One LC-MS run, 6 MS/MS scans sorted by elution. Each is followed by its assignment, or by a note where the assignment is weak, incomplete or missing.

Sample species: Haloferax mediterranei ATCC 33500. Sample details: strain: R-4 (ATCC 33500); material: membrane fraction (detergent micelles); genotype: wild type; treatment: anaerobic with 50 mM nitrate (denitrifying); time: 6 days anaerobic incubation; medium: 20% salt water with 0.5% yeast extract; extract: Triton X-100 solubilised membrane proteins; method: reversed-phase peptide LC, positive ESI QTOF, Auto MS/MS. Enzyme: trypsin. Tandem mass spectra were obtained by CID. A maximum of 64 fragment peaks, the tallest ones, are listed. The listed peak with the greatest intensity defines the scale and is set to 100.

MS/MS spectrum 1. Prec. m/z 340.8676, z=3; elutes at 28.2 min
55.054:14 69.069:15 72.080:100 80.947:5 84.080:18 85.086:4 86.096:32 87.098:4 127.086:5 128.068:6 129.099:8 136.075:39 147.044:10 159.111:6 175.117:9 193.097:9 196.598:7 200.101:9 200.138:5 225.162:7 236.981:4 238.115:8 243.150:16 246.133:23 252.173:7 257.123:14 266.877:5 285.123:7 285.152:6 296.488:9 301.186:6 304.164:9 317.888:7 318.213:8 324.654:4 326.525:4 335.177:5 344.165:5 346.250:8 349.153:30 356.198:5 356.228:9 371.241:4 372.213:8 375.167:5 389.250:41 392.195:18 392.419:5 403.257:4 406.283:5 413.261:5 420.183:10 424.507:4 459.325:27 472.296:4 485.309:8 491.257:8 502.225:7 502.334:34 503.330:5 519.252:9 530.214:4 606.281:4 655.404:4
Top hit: YGQAVIAKK[Carbamyl] (60%); alternatively YGQAVIAK[Carbamyl]K (30%)
Matched peaks, taking the likeliest candidate: 72.080 (V immonium) | 389.250 (y3) | 136.075 (Y immonium) | 502.334 (y4) | 86.096 (L/I immonium) | 349.153 (b3) | 84.080 (K-NH3 immonium) | 392.195 (a4) | 257.123 (internal GQA) | 420.183 (b4) | 200.101 (internal QA) | 193.097 (a2) | 519.252 (b5) | 485.309 (y4-NH3) | 491.257 (a5) | 318.213 (y2) | 502.225 (b5-NH3) | 301.186 (y2-NH3) | 200.138 (internal AK) | 371.241 (y3-H2O) | 655.404 (y6-NH3) | 87.098 (L/I immonium+i)

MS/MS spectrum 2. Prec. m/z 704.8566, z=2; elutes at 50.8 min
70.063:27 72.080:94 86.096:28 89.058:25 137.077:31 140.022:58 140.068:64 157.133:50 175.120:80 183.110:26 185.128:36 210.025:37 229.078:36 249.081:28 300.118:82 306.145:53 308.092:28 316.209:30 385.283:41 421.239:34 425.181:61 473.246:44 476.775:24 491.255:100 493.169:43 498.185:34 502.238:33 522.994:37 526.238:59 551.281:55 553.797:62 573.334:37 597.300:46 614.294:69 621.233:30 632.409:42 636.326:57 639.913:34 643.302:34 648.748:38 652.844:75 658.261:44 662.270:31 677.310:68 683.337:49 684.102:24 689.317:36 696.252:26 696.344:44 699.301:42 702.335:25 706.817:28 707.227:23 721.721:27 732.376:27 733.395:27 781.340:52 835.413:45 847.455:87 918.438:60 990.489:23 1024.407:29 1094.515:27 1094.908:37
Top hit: no peptide assigned

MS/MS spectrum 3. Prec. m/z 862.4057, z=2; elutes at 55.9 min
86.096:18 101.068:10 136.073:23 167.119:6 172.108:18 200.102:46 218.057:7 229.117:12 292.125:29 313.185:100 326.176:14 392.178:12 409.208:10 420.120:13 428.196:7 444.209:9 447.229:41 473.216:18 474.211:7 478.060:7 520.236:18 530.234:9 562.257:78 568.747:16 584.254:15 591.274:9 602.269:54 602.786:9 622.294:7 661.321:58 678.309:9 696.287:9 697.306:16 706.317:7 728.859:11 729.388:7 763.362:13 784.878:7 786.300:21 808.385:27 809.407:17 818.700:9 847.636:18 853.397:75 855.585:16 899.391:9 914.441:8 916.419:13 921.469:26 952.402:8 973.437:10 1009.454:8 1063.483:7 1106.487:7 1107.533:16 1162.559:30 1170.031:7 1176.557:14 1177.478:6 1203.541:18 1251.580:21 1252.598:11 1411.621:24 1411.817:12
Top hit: QAIC[Carbamidomethyl]GSDALFVN[Deamidated]GSQR (99%)
Chemical formula: C71H114N22O26S; Matched intensity: 58%
Matched peaks: 313.185 (b3) | 562.257 (y5) | 853.397 (precursor-H2O^2) | 661.321 (y6) | 200.102 (b2) | 447.229 (y4) | 1162.559 (b11) | 808.385 (y7) | 921.469 (y8) | 1411.621 (y13) | 786.300 (b8-NH3) | 1251.580 (y12) | 473.216 (b4) | 86.096 (L/I immonium) | 172.108 (a2) | 1107.533 (y10) | 697.306 (y13-H2O^2) | 1176.557 (y11-H2O) | 916.419 (b9) | 530.234 (b5) | 899.391 (b9-NH3) | 706.317 (y13^2) | 1063.483 (b10) | 218.057 (internal C[Carbamidomethyl]G)

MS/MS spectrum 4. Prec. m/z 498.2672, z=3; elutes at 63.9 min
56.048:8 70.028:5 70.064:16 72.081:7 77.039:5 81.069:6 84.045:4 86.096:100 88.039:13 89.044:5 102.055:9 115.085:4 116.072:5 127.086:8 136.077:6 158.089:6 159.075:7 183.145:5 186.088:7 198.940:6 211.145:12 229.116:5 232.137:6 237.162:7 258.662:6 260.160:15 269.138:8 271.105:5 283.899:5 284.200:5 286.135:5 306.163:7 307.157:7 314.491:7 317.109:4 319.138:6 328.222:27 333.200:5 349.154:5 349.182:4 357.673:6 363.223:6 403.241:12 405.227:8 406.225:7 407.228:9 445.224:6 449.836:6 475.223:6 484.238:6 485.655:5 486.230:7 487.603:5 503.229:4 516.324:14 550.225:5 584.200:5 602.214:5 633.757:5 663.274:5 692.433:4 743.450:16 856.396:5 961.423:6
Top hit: NAYSNSLGGLIK[Carbamyl]GR (90%)
Chemical formula: C63H105N21O21; Matched intensity: 34%
Matched peaks: 86.096 (L/I immonium) | 743.450 (y7) | 516.324 (y4) | 403.241 (y3) | 186.088 (b2) | 158.089 (a2) | 258.662 (y4^2) | 136.077 (Y immonium) | 232.137 (y2) | 349.154 (b3) | 550.225 (b5)

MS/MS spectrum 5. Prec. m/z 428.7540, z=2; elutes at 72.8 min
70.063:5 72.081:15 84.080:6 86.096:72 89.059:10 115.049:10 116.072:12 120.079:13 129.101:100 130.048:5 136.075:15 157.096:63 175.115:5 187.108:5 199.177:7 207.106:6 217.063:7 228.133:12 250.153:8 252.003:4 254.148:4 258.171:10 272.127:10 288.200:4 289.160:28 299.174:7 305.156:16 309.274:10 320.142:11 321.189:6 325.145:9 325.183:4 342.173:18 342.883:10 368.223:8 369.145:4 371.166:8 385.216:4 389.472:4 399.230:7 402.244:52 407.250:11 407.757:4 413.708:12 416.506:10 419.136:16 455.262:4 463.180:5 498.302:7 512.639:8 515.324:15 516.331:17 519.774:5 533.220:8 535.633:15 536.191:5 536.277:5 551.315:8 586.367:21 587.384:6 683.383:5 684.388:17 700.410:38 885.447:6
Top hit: [Carbamyl]-INALLNR (90%)
Chemical formula: C36H65N13O11; Matched intensity: 54%
Matched peaks: 129.101 (a1) | 86.096 (L/I immonium) | 157.096 (b1) | 402.244 (y3) | 700.410 (y6) | 289.160 (y2) | 586.367 (y5) | 342.173 (b3) | 515.324 (y4) | 228.133 (internal LN) | 258.171 (y4^2) | 325.145 (b3-NH3) | 551.315 (b5-NH3) | 498.302 (y4-NH3) | 683.383 (y6-NH3) | 455.262 (b4) | 385.216 (y3-NH3)

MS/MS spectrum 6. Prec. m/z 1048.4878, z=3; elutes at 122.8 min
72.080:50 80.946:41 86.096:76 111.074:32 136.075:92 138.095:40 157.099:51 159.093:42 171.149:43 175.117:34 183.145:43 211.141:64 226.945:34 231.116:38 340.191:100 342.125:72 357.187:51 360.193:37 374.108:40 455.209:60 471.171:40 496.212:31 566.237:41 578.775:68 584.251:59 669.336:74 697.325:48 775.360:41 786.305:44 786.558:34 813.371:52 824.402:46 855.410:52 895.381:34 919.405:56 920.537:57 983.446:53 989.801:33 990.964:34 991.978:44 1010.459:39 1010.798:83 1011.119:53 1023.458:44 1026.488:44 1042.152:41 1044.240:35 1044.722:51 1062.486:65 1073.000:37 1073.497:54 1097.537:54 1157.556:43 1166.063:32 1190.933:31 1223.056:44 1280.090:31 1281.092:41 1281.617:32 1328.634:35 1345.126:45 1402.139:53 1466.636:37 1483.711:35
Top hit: LPEDEIDSVVGVVENFEDHVPEWM[Oxidation]ANR picked at isotope +2 (50%); alternatively LPEDEIDSVVGVVEN[Deamidated]FEDHVPEWM[Oxidation]ANR picked at isotope +1 (35%)
Matched peaks, taking the likeliest candidate: 340.191 (b3) | 86.096 (L/I immonium) | 669.336 (a6) | 342.125 (internal PED) | 1062.486 (b19^2) | 211.141 (b2) | 455.209 (b4) | 584.251 (b5) | 919.405 (y7) | 1097.537 (b10) | 855.410 (y7-CH4SO) | 72.080 (V immonium) | 697.325 (b6) | 1223.056 (y21^2) | 1026.488 (precursor-CH4SO^3) | 183.145 (a2) | 159.093 (W immonium) | 1042.152 (precursor-NH3^3) | 566.237 (b5-H2O) | 471.171 (internal PEDE) | 360.193 (y3) | 895.381 (y14^2) | 175.117 (y1)